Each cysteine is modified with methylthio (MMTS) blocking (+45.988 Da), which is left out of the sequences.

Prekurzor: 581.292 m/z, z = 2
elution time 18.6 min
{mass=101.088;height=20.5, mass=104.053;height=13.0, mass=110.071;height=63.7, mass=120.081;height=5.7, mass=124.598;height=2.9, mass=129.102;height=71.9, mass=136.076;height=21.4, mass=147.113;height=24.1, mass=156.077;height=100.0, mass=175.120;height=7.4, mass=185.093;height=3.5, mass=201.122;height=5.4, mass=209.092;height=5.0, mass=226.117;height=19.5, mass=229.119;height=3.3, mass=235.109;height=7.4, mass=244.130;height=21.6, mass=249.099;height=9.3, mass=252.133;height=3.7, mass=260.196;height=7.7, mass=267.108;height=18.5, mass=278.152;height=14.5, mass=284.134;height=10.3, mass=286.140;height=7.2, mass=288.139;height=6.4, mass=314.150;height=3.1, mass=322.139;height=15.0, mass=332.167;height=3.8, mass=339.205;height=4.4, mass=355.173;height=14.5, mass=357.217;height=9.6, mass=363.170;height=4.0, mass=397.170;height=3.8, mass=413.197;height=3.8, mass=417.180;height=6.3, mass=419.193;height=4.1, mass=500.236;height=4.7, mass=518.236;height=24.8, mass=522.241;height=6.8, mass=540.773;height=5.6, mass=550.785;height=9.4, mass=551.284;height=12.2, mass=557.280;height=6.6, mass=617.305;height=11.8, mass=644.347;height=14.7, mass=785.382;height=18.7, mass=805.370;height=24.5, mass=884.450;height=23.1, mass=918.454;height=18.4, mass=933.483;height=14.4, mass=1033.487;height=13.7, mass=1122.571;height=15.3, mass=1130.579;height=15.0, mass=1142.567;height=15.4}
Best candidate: KDIGMVYAQH
Posterior probability: 0.99
Mods: none
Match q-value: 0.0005
Measured neutral mass: 1160.569 Da
Stretches of unproven order: G4-M5
Annotation: 104.053 -> immonium M; 110.071 -> immonium H; 136.076 -> immonium Y; 156.077 -> y1; 201.122 -> int(DI-CO); 226.117 -> b2-H2O; 229.119 -> int(DI); 235.109 -> int(YA); 244.130 -> b2; 267.108 -> y2-NH3; 284.134 -> y2; 286.140 -> int(DIG); 288.139 -> int(GMV); 339.205 -> b3-H2O; 355.173 -> y3; 357.217 -> b3; 363.170 -> int(YAQ); 417.180 -> int(DIGM); 518.236 -> y4; 617.305 -> y5; 644.347 -> b6; 805.370 -> y7; 918.454 -> y8; 1033.487 -> y9

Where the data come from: The sample is from Acipenser baerii. The protease here was trypsin. Instrument | Orbitrap Exploris 480.